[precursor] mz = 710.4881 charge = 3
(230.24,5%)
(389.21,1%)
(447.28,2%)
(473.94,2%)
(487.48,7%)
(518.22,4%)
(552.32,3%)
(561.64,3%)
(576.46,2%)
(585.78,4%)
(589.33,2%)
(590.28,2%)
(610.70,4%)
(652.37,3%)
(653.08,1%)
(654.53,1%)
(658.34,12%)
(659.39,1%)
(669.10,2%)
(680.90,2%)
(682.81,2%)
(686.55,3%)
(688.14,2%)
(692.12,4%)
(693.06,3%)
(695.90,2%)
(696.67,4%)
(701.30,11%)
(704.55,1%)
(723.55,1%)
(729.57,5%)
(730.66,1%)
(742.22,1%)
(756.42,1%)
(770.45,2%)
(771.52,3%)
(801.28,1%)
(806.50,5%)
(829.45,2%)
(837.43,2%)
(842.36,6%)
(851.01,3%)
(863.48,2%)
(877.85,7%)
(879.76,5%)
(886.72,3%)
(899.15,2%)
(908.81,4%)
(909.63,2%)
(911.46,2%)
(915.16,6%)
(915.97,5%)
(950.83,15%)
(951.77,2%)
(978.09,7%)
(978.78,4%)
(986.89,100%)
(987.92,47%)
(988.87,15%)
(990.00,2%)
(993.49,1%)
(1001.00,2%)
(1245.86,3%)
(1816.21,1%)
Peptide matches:
- [+229.1629]-AAK[+229.1629]PK[+229.1629]K[+229.1629]AAAK[+229.1629] 0.90
Calculated mass: 2128.4434 Da
Error: -0.4 ppm
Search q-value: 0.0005
Protein: Histone H1.4 (H1-4, P10412)
Protein positions: 208-217
Measured neutral mass: 2128.442 Da
Stretches of unproven order: K5-A7
Peak identities:
518.22 y3+
610.70 y9+++
652.37 y6++
701.30 y7++
729.57 b3+
730.66 b3+ 13C
806.50 b7++
842.36 b8++
877.85 b9++
879.76 y8++
915.16 y9++

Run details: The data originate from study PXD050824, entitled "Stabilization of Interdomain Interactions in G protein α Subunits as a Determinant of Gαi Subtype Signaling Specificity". Source organism: Homo sapiens. For digestion, trypsin was used. Instrument and fragmentation method: Orbitrap Fusion, CID. Fragments were measured at unit resolution, so match them within 0.5 m/z.